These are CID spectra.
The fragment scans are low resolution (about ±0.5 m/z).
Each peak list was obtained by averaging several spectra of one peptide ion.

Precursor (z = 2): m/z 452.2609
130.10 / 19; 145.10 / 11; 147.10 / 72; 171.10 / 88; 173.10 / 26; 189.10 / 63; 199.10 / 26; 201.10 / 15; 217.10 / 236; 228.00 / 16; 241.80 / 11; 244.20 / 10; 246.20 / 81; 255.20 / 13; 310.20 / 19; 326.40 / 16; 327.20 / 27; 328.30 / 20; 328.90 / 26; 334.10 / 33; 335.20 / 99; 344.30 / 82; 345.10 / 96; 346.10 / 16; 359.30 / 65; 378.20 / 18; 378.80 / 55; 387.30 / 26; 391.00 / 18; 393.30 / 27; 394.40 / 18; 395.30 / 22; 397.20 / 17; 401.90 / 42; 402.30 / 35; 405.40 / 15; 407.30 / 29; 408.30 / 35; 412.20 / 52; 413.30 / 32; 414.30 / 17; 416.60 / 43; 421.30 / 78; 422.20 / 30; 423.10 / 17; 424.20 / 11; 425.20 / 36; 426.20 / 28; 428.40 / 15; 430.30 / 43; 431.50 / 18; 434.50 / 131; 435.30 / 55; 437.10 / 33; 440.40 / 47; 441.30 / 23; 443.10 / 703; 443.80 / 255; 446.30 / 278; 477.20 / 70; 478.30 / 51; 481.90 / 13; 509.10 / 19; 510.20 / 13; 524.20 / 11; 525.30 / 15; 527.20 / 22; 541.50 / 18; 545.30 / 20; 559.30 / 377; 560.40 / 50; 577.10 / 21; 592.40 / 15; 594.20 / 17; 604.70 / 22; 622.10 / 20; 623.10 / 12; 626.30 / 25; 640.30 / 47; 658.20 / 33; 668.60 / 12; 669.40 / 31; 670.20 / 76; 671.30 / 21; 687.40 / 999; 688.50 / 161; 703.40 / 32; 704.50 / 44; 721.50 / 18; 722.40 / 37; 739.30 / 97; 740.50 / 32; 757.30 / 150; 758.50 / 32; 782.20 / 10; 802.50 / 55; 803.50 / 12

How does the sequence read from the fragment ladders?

With a charge of 2+, the precursor at m/z 452.2609 amounts to 902.507 Da as a neutral molecule.

For the y series, read from the C-terminus and start from water plus a proton (19.018):
y1 147.10: +128.08 = K/Q
y2 246.20: +99.10 = V
y3 359.30: +113.10 = L/I
y4 446.30: +87.00 = S
y5 559.30: +113.00 = L/I
y6 687.40: +128.10 = K/Q
y7 802.50: +115.10 = D
From the final y ion to the whole peptide (MH+): 101.01 = T

b series read N-terminus first; origin at a proton (1.007):
b2 217.10: +216.09 = a gap, perhaps C + L/I, or D + T, or E + S
b3 345.10: +128.00 = K/Q
b5 545.30: +200.20 = a gap, perhaps A + E, or C + P, or L/I + S, or T + V
b7 757.30: +212.00 = a gap, perhaps D + P, or L/I + V
Difference between MH+ less water and the last b ion: 128.20 = K/Q

The peptide comes out as TDQISLVK, calculated mass 902.507 Da. The ladders do not distinguish L from I or K from Q.

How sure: 99%
Peak labels:
* 147.10 = y1
* 246.20 = y2
* 359.30 = y3
* 446.30 = y4
* 559.30 = y5
* 687.40 = y6
* 344.30 = y6 2+
* 802.50 = y7
* 217.10 = b2
* 345.10 = b3
* 545.30 = b5
* 757.30 = b7
* 669.40 = y6-H2O
* 335.20 = y6-H2O 2+
* 199.10 = b2-H2O
* 327.20 = b3-H2O
* 527.20 = b5-H2O
* 640.30 = b6-H2O
* 739.30 = b7-H2O
* 189.10 = a2
* 443.10 = prec-H2O 2+
* 560.40 = y5 13C
* 688.50 = y6 13C
* 803.50 = y7 13C